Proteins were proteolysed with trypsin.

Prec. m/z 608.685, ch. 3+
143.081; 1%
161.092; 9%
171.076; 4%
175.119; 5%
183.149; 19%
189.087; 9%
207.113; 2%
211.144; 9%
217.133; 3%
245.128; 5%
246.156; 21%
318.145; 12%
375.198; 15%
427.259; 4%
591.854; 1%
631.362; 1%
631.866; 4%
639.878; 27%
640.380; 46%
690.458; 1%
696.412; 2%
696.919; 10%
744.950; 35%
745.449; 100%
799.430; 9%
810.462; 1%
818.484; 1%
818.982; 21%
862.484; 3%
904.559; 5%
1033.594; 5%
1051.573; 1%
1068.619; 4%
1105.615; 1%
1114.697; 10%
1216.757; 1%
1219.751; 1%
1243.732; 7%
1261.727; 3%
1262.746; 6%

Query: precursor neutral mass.
Subtract 1.00728 from the m/z and multiply the result by 3: 1823.033 Da.

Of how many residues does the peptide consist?
It has 16 residues.

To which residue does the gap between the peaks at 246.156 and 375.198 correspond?
A residue mass of 129.043, that of glutamate (E), matches the observed gap of 129.042.

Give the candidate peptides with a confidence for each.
{"TSFPLPILRPVLDEAR": 0.99}

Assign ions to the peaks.
744.950 -> y13++ | 639.878 -> y11++ | 246.156 -> y2 | 375.198 -> y3 | 318.145 -> b3-H2O | 189.087 -> b2 | 799.430 -> y7 | 161.092 -> a2 | 175.119 -> y1 | 171.076 -> b2-H2O | 1068.619 -> y9 | 1261.727 -> y11-NH3 | 818.484 -> y14++ | 631.362 -> y11-NH3++

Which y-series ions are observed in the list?
y1, y2, y3, y7, y9, y11, y13 and y14.

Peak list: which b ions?
b2.

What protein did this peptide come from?
TauD/TfdA-like domain-containing protein (SMACR_05138, A0A8S8ZUR4), residues 77 to 92.

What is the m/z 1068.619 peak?
m/z 1068.619 is labelled y9, which refers to the last 9 residues (LRPVLDEAR), charge 1+.